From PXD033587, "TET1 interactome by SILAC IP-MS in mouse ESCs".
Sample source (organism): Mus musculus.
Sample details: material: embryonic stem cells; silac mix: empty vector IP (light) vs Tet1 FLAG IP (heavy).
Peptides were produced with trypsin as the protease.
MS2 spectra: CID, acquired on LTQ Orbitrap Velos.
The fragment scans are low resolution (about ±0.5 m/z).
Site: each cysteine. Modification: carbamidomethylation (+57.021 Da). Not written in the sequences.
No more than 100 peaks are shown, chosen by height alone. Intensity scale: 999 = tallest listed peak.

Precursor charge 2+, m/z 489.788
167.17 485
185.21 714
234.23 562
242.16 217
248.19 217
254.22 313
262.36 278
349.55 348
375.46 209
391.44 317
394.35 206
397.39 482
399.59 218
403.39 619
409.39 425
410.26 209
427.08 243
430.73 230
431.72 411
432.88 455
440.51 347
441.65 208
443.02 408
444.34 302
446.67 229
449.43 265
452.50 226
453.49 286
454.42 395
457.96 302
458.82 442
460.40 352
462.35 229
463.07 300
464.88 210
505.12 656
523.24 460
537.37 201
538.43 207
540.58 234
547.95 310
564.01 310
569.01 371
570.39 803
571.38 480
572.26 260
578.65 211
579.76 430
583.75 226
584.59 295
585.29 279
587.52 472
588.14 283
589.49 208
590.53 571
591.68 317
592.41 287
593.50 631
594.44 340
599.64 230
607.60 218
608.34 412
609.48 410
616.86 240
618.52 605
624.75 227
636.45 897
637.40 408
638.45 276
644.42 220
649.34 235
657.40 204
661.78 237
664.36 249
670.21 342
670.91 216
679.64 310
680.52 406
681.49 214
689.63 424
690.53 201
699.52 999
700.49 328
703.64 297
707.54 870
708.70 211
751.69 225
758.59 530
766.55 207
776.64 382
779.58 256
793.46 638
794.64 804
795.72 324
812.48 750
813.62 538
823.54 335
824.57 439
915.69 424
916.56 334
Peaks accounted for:
185.21	y1 +R[+10.0083]
570.39	y5
699.52	y6 +E
812.48	y7 +L
409.39	b3 +R[+10.0083]LE
523.24	b4 +N
636.45	b5 +L
707.54	b6 +A
794.64	b7 +S
262.36	b2-H2O or b4++
637.40	b5 M+1
700.49	y6 M+1
708.70	b6 M+1
795.72	b7 M+1
Shortlist: {"R[+10.0083]LENLASR[+10.0083]": 0.99}
Molecular formula: C27[13C]12H71N7[15N]8O13; Bond coverage: 7 of 7; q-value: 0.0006; From protein: Unconventional myosin-XVIIIa (Myo18a, Q9JMH9); Species: Mus musculus; Observed mass: 977.561 Da